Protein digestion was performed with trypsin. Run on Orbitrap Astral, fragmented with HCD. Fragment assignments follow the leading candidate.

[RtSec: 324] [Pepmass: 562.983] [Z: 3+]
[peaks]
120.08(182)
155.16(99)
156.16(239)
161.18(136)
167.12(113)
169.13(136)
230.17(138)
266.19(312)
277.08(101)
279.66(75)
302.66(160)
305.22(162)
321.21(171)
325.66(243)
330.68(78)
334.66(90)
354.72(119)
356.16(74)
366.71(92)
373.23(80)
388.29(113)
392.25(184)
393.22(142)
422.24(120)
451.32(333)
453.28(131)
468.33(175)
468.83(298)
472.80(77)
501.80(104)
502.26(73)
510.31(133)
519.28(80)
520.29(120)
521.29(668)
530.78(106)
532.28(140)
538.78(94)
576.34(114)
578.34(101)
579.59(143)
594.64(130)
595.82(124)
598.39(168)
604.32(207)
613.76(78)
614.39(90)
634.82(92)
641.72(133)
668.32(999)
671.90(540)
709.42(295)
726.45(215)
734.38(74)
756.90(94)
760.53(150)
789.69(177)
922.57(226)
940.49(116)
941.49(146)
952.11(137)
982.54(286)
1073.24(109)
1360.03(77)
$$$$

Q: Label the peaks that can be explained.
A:
- y1, 451.32
- y2, 598.39
- y3, 726.45
- y5, 922.57
- y6++, 510.31
- b1, 392.25
- b2, 521.29
- b3, 668.32
- y3-NH3, 709.42
- y5-NH3++, 453.28
- y6-NH3++, 501.80
- b3-CH4SO, 604.32
- PPVQ internal, 422.24
- imm. F, 120.08
- intact tag, 305.22

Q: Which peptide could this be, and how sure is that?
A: (tmtpro)-SEM(ox)PPVQFK(tmtpro)
Match probability: 99%
Not ruled out: none found

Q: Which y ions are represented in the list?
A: y1, y2, y3, y5 and y6.

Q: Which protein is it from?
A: Rap1 GTPase-GDP dissociation stimulator 1 (RAP1GDS1, P52306), residues 413 to 421.

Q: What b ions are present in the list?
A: b1, b2 and b3.